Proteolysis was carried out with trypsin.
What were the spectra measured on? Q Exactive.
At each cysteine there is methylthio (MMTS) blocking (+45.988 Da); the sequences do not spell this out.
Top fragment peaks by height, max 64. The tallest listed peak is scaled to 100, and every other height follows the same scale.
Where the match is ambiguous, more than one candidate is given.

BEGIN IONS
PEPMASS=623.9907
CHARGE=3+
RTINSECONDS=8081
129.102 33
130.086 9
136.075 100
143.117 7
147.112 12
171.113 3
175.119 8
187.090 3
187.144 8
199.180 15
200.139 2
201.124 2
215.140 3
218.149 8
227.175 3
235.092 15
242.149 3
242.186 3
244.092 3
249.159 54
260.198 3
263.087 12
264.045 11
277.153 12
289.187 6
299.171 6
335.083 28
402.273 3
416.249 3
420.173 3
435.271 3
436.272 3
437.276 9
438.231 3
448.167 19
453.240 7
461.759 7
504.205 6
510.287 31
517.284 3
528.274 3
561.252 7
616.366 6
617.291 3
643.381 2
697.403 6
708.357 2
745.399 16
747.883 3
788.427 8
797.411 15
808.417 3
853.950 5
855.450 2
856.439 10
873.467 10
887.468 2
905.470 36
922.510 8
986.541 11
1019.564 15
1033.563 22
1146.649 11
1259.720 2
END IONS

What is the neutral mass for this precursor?
From (m/z − 1.00728) × 3 we get 1868.950 Da.

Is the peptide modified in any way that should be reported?
None to report.

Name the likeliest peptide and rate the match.
YLCNALIKPYNEIAAK
Posterior probability: 99%

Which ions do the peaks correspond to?
ion	m/z
Imm-Y	136.075
a2+	249.159
y8+	905.470
y1-H2O+	129.102
CNA internal	335.083
y9+	1033.563
LCNA internal	448.167
LI-CO internal	199.180
LC-CO internal	235.092
y14++	797.411
LC internal	263.087
y1+	147.112
b2+	277.153
y10+	1146.649
CN internal	264.045
y1-NH3+	130.086
y2+	218.149
y8++	453.240
NAL internal	299.171
PYNE internal	504.205
y3+	289.187
y15++	853.950
y9++	517.284
y4+	402.273
PYNEI internal	617.291
LI internal	227.175
IK internal	242.186
y7+	808.417
NE internal	244.092
y2-H2O+	200.139
y8-H2O+	887.468
y2-NH3+	201.124
y11+	1259.720

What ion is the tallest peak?
The peak at m/z 136.075 is assigned to Imm-Y, which represents the immonium ion of tyrosine.

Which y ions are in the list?
y1, y2, y3, y4, y7, y8, y9, y10, y11, y14 and y15.

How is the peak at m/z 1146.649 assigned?
That's y10+ at m/z 1146.649, in other words the last 10 residues (IKPYNEIAAK), charge 1+.

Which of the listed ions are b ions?
b2.